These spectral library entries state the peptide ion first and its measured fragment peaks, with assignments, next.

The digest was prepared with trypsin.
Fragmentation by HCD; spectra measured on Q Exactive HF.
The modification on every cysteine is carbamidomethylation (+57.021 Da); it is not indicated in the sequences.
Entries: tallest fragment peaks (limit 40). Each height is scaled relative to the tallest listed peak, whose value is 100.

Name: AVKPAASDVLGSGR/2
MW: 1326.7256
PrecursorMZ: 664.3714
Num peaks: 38
110.072 1
129.103 100
136.062 1
136.076 1
141.103 2 PA-CO internal
143.118 8 a2
152.057 2
169.098 3 PA internal
171.113 3 b2
175.119 4 y1
223.994 2
226.155 1 KP internal
228.171 4 VK internal
239.105 1
240.135 3 PAA internal
266.126 1
297.192 1 KPA internal
299.208 1 b3
327.167 1 PAAS internal
368.230 1 KPAA internal
376.195 2 y4
386.168 1
489.280 3 y5
495.298 2
515.271 8 y11^2
541.264 1 PAASDV internal
570.313 2 y12-H2O^2
570.810 3 y12-NH3^2
579.318 16 y12^2
588.348 8 y6
703.375 3 y7
790.408 5 y8
861.444 7 y9
932.483 7 y10
1011.524 2 y11-H2O
1012.518 2 y11-H2O M+1
1029.534 87 y11
1157.633 2 y12
Estimated probability: 99%